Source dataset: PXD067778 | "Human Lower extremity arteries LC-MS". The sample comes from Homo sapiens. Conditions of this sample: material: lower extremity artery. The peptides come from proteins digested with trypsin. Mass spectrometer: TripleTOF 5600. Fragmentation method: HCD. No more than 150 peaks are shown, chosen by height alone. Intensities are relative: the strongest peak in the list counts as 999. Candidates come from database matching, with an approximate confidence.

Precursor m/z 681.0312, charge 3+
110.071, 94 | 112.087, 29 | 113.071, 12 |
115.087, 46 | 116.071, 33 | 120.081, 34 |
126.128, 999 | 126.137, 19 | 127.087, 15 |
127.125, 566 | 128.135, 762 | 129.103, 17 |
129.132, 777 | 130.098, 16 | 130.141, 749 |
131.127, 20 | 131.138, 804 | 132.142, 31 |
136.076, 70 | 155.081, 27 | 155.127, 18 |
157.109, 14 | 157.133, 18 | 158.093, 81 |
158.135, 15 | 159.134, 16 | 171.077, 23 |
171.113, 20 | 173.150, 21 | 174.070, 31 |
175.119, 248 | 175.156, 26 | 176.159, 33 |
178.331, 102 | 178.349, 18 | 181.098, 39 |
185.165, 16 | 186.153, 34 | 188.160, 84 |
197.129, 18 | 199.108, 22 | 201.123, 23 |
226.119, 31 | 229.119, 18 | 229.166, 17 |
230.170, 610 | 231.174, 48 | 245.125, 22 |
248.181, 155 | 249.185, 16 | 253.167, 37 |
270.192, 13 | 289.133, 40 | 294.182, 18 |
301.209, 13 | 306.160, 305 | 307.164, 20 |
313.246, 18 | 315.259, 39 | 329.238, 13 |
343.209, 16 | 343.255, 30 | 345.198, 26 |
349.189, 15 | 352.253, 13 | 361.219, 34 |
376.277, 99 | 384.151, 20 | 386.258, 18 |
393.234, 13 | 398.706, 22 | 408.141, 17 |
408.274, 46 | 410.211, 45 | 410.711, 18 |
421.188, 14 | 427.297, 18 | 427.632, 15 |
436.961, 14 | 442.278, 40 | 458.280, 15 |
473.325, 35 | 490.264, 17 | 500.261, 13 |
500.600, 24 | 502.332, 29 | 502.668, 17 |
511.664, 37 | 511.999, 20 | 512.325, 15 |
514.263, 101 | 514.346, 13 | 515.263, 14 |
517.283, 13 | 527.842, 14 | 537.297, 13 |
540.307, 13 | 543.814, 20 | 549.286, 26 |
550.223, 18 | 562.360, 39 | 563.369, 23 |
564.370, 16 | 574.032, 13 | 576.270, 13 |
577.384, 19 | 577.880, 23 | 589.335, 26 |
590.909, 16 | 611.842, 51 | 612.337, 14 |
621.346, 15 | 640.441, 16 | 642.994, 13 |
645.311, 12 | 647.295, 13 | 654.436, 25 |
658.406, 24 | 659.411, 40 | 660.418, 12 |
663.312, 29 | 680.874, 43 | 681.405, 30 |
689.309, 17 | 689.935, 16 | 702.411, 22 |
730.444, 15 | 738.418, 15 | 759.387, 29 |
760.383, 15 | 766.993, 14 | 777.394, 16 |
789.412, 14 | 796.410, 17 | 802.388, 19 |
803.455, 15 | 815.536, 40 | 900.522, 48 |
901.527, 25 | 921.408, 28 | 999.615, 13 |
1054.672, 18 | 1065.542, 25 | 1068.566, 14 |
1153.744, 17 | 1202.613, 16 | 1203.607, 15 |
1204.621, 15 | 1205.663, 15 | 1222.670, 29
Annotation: 175.119 [y1] | 306.160 [y2] | 421.188 [y3] | 550.223 [y4] | 410.211 [y6(2+)] | 343.255 [b1] | 815.536 [b3] | 408.274 [b3(2+)] | 1222.670 [b6] | 611.842 [b6(2+)] | 157.109 [y1-18] | 158.093 [y1-17] | 289.133 [y2-17] | 689.309 [y5-17] | 802.388 [y6-17] | 315.259 [a1] | 408.141 [internal-DYE] | 514.263 [internal-EDLR] | 112.087 [Imm-R-17] | 136.076 [Imm-Y] | 230.170 [tag ion] | 126.128 [reporter] | 126.137 [reporter] | 127.125 [reporter] | 128.135 [reporter] | 129.132 [reporter] | 130.141 [reporter] | 131.138 [reporter] | 132.142 [reporter iso1] | 231.174 [tag ion iso1] | 307.164 [y2 iso1] | 410.711 [y6(2+) iso1] | 515.263 [internal-EDLR iso1]
Candidate sequences: {"[TMT6plex]-LK[TMT6plex]DYEDLREDMR": "98%"}
Modified residues: a TMT 6/10/11-plex tag on the N-terminus and a TMT 6/10/11-plex tag on K2; Calculated mass: 2040.0716 Da; Backbone bonds with an ion: 7 of 11; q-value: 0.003; Species: Homo sapiens; Observed mass: 2040.072 Da; Order not fixed by the main ion series: K2-D3, Y4-D6, L7-R8